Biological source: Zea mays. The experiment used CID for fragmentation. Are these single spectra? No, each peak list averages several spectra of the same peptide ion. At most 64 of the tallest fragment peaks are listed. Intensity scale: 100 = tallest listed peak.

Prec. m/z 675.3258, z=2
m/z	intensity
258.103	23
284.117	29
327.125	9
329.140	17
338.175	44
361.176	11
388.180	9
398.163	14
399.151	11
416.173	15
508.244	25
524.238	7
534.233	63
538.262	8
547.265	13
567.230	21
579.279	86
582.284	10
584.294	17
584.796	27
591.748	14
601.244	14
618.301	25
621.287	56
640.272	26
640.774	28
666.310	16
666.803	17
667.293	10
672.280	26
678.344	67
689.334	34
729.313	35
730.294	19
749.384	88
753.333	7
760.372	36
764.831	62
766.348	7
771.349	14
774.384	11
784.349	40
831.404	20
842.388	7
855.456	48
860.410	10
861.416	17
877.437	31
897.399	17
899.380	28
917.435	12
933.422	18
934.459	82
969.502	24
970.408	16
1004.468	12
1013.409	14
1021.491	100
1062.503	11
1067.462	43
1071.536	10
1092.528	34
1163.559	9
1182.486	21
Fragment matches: 1021.491 y10, 749.384 y7, 579.279 y5, 934.459 y9, 678.344 y6, 1092.528 y11, 877.437 y8, 672.280 b8, 508.244 y4, 258.103 b3, 666.803 p-NH3²⁺, 329.140 b4, 666.310 p-H2O²⁺, 416.173 b5, 771.349 b9, 601.244 b7, 398.163 b5-H2O, 1004.468 y10-NH3, 917.435 y9-NH3, 361.176 y3, 582.284 y12²⁺, 860.410 y8-NH3, 388.180 a5, 1163.559 y12, 842.388 b10, 753.333 b9-H2O
Hits:
- DAAASGQAVAFDAR | 99%
Modifications: none
Formula: C56H88N18O21
Theoretical neutral mass: 1348.6371 Da
Order not fixed by the main ion series: D1-A2, D12-R14